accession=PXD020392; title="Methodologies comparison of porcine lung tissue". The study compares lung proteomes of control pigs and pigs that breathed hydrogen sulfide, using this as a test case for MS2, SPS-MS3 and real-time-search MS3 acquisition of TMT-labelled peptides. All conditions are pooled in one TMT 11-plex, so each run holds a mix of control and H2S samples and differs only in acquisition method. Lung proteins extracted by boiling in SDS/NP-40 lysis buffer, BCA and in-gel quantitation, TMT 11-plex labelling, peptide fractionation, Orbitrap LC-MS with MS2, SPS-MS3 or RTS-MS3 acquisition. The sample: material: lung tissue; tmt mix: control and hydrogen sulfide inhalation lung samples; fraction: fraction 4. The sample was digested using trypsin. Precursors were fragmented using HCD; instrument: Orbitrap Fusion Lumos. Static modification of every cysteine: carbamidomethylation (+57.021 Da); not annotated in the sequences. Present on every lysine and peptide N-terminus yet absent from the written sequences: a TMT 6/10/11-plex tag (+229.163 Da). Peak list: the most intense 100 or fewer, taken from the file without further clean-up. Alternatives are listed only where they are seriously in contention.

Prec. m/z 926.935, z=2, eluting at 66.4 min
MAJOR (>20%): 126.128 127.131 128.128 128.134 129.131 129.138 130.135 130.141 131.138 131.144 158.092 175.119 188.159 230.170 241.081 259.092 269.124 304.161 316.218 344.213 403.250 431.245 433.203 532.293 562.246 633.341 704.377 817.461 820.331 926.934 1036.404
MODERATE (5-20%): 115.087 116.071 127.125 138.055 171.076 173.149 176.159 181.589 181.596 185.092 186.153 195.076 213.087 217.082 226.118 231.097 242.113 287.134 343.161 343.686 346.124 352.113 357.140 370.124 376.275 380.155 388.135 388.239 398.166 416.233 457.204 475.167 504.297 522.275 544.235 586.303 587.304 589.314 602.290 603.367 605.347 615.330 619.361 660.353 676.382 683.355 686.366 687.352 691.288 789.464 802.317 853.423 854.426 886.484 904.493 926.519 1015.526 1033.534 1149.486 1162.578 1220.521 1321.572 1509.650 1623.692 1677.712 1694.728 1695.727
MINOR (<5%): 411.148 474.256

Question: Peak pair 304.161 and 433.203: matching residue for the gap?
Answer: The observed gap, 129.042, agrees with the residue mass of glutamate (E), 129.043.

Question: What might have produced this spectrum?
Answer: NSTTALSEEEEEER (prob. 99%)

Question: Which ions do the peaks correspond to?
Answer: 126.128 (reporter) | 127.125 (reporter) | 127.131 (reporter) | 128.128 (reporter) | 128.134 (reporter) | 129.131 (reporter) | 129.138 (reporter) | 130.135 (reporter) | 130.141 (reporter) | 131.138 (reporter) | 131.144 (reporter) | 158.092 (y1-NH3) | 175.119 (y1) | 217.082 (internal SE) | 230.170 (cleaved tag) | 231.097 (internal EE-CO) | 241.081 (internal EE-H2O) | 259.092 (internal EE) | 287.134 (y2-NH3) | 304.161 (y2) | 316.218 (a1) | 344.213 (b1) | 346.124 (internal SEE) | 370.124 (internal EEE-H2O) | 388.135 (internal EEE) | 403.250 (a2) | 431.245 (b2) | 433.203 (y3) | 475.167 (internal SEEE) | 504.297 (a3) | 532.293 (b3) | 544.235 (y4-H2O) | 562.246 (y4) | 605.347 (a4) | 615.330 (b4-H2O) | 633.341 (b4) | 676.382 (a5) | 686.366 (b5-H2O) | 687.352 (b5-NH3) | 691.288 (y5) | 704.377 (b5) | 789.464 (a6) | 802.317 (y6-H2O) | 817.461 (b6) | 820.331 (y6) | 886.484 (b7-H2O) | 904.493 (b7) | 926.934 (p++) | 1015.526 (b8-H2O) | 1033.534 (b8) | 1036.404 (y8) | 1149.486 (y9) | 1162.578 (b9) | 1220.521 (y10) | 1321.572 (y11) | 1509.650 (y13)

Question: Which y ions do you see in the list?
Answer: y1, y2, y3, y4, y5, y6, y8, y9, y10, y11 and y13.

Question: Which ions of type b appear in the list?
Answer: b1, b2, b3, b4, b5, b6, b7, b8 and b9.

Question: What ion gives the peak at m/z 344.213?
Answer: The identity of the m/z 344.213 peak is b1: the first residue (N), charge 1+.

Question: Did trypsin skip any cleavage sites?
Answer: Missed sites: 0.